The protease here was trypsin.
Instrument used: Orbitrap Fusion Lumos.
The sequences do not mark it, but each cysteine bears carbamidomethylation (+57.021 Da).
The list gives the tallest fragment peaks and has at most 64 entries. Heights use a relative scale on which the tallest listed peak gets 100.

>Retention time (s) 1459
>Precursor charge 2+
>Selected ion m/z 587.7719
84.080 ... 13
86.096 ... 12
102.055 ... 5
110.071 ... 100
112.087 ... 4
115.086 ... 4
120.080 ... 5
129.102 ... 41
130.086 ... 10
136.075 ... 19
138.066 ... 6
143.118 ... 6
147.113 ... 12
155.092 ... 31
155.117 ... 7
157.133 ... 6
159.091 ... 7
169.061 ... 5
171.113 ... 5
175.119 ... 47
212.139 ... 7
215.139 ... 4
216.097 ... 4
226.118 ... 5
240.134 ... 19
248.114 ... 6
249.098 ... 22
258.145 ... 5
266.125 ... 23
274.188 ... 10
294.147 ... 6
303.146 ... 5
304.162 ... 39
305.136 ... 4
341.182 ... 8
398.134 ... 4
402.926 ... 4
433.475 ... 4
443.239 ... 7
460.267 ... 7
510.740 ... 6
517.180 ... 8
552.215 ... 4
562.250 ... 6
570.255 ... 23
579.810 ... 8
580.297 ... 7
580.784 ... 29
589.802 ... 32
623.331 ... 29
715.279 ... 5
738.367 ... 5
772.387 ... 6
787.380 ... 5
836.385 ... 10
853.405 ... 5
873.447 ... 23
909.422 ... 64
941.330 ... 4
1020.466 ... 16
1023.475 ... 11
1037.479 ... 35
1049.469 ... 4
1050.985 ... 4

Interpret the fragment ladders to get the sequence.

With m/z 587.7719 and charge 2+, the precursor has a neutral mass of 1173.529 Da.

Reading from the C-terminal end, the y series starts at water plus a proton (19.018):
y1 175.119: +156.101 = R
y2 274.188: +99.069 = V
y3 460.267: +186.079 = W
y4 623.331: +163.064 = Y
y ion 909.422: +286.091 = residues left unassigned
y ion 1037.479: +128.057 = Q
From the last y ion to the intact peptide (MH+): 137.06 = H

Start at 1.007 (a proton) and follow the b series from the N-terminus:
b2 266.125: +265.118 = tentatively H + Q, order unknown
b ion 552.215: +286.090 = residues left unassigned
b ion 715.279: +163.064 = Y
Delta (MH+ - H2O - last b): 441.25 = residues left unassigned

Together the steps give HQ{286.090}YWVR, with each open stretch written as its mass.

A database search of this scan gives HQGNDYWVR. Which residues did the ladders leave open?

Gap 286.090 -> GND (286.091)
Whole peptide: calculated 1173.532 Da, measured 1173.529.

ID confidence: 99%
Explained peaks:
  175.119 y1 +R
  274.188 y2 +V
  460.267 y3 +W
  623.331 y4 +Y
  909.422 y7 +GND
  1037.479 y8 +Q
  266.125 b2 +HQ
  552.215 b5 +GND
  715.279 b6 +Y
  443.239 y3-NH3
  248.114 b2-H2O
  249.098 b2-NH3
  305.136 b3-H2O
  110.071 H immonium
  112.087 R-NH3 immonium
  136.075 Y immonium
  159.091 W immonium